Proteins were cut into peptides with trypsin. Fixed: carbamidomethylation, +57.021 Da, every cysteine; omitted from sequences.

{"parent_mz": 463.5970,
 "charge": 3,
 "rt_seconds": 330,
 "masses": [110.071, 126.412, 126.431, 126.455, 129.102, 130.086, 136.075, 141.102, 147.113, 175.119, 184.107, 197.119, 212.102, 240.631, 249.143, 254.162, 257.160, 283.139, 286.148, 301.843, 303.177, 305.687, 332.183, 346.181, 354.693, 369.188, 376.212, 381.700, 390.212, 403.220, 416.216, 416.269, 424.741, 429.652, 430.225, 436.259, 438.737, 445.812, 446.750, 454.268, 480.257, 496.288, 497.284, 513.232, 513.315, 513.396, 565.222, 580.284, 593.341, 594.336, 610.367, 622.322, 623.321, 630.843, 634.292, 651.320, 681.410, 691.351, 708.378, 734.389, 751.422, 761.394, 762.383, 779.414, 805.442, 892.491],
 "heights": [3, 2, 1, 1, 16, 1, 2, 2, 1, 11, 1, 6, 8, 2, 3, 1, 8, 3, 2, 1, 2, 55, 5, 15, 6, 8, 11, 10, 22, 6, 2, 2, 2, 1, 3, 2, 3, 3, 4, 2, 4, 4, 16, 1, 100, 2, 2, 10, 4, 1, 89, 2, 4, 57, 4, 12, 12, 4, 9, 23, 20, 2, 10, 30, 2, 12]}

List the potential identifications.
{"KPRDPNAPPIQR": "99%"}

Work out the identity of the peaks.
y1 = 175.12; PN-CO internal = 184.11; PN internal = 212.10; b4-NH3^2 = 240.63; b4^2 = 249.14; PR internal = 254.16; y4^2 = 257.16; PNA internal = 283.14; y2-NH3 = 286.15; y2 = 303.18; y5^2 = 305.69; b6-NH3^2 = 346.18; b6^2 = 354.69; PRD internal = 369.19; b7-NH3^2 = 381.70; b7^2 = 390.21; b8-NH3^2 = 430.23; b8^2 = 438.74; y8^2 = 446.75; b4-NH3 = 480.26; y4-NH3 = 496.29; b4 = 497.28; y4 = 513.32; PRDPN internal = 580.28; y5-NH3 = 593.34; b5 = 594.34; y5 = 610.37; y11^2 = 630.84; PRDPNA internal = 651.32; y6 = 681.41; b6-NH3 = 691.35; b6 = 708.38; a7 = 751.42; b7-NH3 = 762.38; b7 = 779.41; y8 = 892.49